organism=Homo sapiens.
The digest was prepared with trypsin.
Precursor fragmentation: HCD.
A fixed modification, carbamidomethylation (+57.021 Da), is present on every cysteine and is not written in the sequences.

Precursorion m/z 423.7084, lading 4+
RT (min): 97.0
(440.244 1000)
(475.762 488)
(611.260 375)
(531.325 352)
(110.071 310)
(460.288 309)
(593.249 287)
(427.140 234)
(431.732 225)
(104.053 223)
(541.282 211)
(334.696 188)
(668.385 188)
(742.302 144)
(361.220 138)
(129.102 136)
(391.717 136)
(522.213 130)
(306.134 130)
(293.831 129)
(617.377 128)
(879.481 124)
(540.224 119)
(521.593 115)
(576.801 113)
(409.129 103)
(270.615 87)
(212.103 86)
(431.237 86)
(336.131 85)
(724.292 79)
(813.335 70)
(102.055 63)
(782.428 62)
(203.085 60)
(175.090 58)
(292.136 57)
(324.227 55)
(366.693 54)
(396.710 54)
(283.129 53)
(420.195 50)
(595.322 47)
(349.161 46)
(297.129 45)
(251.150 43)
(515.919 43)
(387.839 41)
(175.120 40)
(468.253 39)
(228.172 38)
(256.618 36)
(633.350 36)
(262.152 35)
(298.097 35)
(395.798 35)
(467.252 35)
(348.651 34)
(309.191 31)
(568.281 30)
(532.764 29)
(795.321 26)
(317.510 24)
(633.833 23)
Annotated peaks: 102.055 [a1], 104.053 [Imm-M], 110.071 [Imm-H], 175.090 [internal AM-CO], 175.120 [y1], 203.085 [internal AM], 212.103 [internal PN], 251.150 [internal HL], 262.152 [y2], 270.615 [b4++], 293.831 [y8+++], 297.129 [b5-H2O++], 298.097 [internal CH], 306.134 [b5++], 317.510 [y9+++], 334.696 [y6++], 349.161 [internal PNH], 361.220 [y3], 387.839 [b10+++], 391.717 [y7++], 409.129 [b3-H2O], 427.140 [b3], 431.237 [y8-H2O++], 431.732 [y8-NH3++], 440.244 [y8++], 460.288 [y4], 467.252 [y9-NH3++], 468.253 [y13+++], 475.762 [y9++], 521.593 [y14+++], 522.213 [b4-H2O], 531.325 [y5], 532.764 [y10-NH3++], 540.224 [b4], 541.282 [y10++], 576.801 [y11++], 593.249 [b5-H2O], 611.260 [b5], 668.385 [y6], 724.292 [b6-H2O], 742.302 [b6], 782.428 [y7], 795.321 [b7-H2O], 813.335 [b7], 879.481 [y8]
Top hit: (ac)-SCHLAMAPNHAVVSR
Confidence: secure
Modified residues: acetylation on the N-terminus
Elemental formula: C70H114N24O21S2
Calculated mass: 1690.8032 Da
Explained intensity: 87%
Bond coverage: 14 of 14
Species: Homo sapiens
Neutral mass: 1690.804 Da